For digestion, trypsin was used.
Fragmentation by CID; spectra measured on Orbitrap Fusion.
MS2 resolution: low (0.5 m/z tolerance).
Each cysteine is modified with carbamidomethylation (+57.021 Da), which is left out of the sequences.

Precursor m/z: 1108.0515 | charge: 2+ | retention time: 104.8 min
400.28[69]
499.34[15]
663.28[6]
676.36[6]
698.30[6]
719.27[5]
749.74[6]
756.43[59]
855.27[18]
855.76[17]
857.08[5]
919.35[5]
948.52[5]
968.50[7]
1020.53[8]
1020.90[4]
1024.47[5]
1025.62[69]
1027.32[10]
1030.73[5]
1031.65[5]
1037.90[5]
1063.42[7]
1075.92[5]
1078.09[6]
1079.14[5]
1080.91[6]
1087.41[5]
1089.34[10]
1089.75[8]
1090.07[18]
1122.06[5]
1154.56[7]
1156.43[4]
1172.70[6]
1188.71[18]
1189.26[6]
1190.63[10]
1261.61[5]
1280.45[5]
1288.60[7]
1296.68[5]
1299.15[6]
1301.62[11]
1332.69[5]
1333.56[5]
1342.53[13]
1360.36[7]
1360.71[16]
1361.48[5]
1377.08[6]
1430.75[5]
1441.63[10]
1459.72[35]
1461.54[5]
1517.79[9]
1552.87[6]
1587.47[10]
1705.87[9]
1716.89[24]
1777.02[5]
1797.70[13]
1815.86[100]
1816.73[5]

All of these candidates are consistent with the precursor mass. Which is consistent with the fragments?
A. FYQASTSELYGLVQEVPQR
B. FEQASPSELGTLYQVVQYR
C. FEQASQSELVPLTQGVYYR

FYQASTSELYGLVQEVPQR, choice A. Compare the matched b and y ions: 20 for A, 0 for B and 3 for C.

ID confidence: 99%
Peak identities: 400.28 (y3), 499.34 (y4), 698.30 (b6), 756.43 (y6), 855.27 (y7), 968.50 (y8), 1025.62 (y9), 1027.32 (b9), 1172.70 (b10-18), 1188.71 (y10), 1190.63 (b10), 1301.62 (y11), 1332.69 (a12), 1342.53 (b12-18), 1360.71 (b12), 1430.75 (y12), 1441.63 (b13-18), 1459.72 (b13), 1517.79 (y13), 1705.87 (y15), 1716.89 (b15), 1777.02 (y16), 1797.70 (b16-18), 1815.86 (b16), 1816.73 (b16+i)